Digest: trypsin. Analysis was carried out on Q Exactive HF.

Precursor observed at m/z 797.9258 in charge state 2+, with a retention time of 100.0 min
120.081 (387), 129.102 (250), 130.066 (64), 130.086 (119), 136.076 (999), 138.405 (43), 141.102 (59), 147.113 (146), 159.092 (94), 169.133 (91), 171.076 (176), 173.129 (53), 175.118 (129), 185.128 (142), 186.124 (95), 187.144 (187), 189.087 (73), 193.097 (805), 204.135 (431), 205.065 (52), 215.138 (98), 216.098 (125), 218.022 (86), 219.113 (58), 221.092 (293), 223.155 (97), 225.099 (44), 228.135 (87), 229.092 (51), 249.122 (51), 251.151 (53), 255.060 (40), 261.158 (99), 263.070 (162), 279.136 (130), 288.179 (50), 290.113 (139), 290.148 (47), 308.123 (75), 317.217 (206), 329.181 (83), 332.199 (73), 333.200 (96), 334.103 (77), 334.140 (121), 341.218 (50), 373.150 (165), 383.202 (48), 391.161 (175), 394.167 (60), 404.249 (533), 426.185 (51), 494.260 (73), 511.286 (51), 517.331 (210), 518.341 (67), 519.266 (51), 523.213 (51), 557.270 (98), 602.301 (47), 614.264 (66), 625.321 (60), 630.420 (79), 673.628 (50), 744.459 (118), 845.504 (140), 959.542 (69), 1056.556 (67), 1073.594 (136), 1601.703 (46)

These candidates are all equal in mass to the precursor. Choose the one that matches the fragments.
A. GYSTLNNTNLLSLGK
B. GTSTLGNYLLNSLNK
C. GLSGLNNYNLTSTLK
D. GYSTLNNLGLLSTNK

A
A count of matched b and y ions gives 12 for A, 2 for B, 1 for C and 7 for D.

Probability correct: 0.99
Labelled peaks:
  136.08 imm. Y
  193.10 a2
  404.25 y4
  204.14 y2
  221.09 b2
  129.10 y1-H2O
  517.33 y5
  317.22 y3
  187.14 int(TL-CO)
  171.08 int(ST-H2O)
  391.16 b4-H2O
  147.11 y1
  845.50 y8
  290.11 b3-H2O
  1073.59 y10
  216.10 int(NT)
  130.09 y1-NH3
  744.46 y7
  215.14 int(TL)
  186.12 y2-H2O
  228.14 int(LN)
  329.18 int(TLN)
  630.42 y6
  308.12 b3
  189.09 int(ST)
  959.54 y9
  1056.56 y10-NH3
  229.09 int(NN)
  341.22 int(NLL)